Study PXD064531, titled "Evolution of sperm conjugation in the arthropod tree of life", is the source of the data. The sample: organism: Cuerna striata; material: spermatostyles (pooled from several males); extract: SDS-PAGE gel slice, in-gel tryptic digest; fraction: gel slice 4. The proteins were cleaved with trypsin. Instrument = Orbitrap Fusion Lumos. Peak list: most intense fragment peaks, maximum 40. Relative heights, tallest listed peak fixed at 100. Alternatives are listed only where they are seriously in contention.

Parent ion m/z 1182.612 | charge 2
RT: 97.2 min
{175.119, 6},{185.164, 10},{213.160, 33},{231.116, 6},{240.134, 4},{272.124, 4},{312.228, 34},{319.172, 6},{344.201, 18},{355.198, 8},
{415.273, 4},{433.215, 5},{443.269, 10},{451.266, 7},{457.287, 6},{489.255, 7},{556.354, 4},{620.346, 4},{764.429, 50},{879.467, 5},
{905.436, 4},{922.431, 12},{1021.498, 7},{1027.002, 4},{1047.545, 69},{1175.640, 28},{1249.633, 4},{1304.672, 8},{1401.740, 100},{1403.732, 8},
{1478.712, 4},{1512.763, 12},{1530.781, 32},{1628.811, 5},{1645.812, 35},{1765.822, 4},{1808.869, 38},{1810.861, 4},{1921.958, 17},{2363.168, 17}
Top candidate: VLVMLYDEPEKPADALEYIR
Posterior probability: 99%
Modified residues: none
Calculated mass: 2363.2083 Da
Bond coverage: 14 of 19
Protein match: c-Myc-binding protein (g.16674, A0A1B6GYV9)
Residues: 30-49
Stretches of unproven order: V1-L2, P12-A13, A15-E17, Y18-I19
Assigned peaks:
- 175.119: y1
- 451.266: y3
- 764.429: y6
- 879.467: y7
- 1047.545: y9
- 1175.640: y10
- 1304.672: y11
- 1401.740: y12
- 1530.781: y13
- 1645.812: y14
- 1808.869: y15
- 1921.958: y16
- 1027.002: y17(2+)
- 213.160: b2
- 312.228: b3
- 443.269: b4
- 556.354: b5
- 1512.763: y13-H2O
- 185.164: a2
- 415.273: a4
- 231.116: VM internal
- 344.201: LVM internal
- 355.198: PEK internal
- 457.287: LVML internal